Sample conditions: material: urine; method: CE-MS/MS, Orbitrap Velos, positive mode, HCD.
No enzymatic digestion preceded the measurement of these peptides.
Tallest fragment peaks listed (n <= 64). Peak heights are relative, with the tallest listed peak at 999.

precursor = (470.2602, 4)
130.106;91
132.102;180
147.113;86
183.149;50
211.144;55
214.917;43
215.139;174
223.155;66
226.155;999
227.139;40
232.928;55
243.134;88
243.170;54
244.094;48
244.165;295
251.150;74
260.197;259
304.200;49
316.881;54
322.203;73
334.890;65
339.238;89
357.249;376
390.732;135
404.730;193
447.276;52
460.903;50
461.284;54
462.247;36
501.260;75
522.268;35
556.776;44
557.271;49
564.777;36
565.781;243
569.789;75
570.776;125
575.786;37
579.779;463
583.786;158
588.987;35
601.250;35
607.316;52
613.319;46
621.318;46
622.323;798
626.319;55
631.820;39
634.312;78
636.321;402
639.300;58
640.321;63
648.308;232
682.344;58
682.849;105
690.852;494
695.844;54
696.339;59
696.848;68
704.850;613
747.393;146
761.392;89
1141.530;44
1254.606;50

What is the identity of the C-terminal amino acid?
Residue: leucine or isoleucine (L/I).

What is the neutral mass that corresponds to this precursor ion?
Neutral mass: 1877.012 Da; formula: (m/z − 1.00728) × 4.

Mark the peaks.
132.102: y1+; 215.139: a2+; 243.134: b2+; 243.170: y2-NH3+; 260.197: y2+; 304.200: y5++; 339.238: y3-H2O+; 357.249: y3+; 570.776: b10-H2O++; 579.779: b10++; 588.987: y15+++; 601.250: b5+; 636.321: b11++; 695.844: b12-H2O++; 696.339: b12-NH3++; 704.850: b12++; 761.392: b13++; 1141.530: b10-NH3+; 1254.606: b11-NH3+

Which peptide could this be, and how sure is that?
1. LENEDRRSASLHLPKL - secure

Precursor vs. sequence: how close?
The deviation from the calculated m/z of 470.2603 is -0.1 ppm.

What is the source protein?
Alpha-1-antitrypsin (SERPINA1, P01009), residues 300 to 315.

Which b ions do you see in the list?
b2, b5, b10, b11, b12 and b13.